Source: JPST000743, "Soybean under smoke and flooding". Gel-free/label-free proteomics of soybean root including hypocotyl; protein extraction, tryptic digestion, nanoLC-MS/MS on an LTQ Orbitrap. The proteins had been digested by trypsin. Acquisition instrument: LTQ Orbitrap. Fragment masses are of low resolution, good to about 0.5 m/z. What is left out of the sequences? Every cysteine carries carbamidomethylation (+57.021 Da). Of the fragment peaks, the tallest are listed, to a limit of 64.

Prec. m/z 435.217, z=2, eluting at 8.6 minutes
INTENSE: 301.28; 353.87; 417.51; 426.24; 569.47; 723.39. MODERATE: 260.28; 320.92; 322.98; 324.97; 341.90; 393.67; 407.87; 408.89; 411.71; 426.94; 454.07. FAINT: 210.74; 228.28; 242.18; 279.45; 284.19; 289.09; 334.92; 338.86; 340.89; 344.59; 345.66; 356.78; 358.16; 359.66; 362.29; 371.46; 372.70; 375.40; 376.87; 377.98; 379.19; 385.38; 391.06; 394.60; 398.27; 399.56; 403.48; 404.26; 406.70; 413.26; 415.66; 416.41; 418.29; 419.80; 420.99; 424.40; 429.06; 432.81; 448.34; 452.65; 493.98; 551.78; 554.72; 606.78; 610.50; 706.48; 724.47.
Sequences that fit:
1. YHDGHLK: very likely
Modifications: none
Elemental formula: C39H56N12O11
Theoretical neutral mass: 868.4192 Da
Share of listed intensity explained: 42%
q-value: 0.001
Residues whose order the peaks leave open: G4-H5
Assigned peaks:
mz,ion
260.28,y(2)
301.28,b(2)
353.87,y(6) 2+
398.27,b(3)-H2O
416.41,b(3)
426.24,p-H2O 2+
569.47,y(5)
706.48,y(6)
723.39,b(6)
724.47,b(6) isotope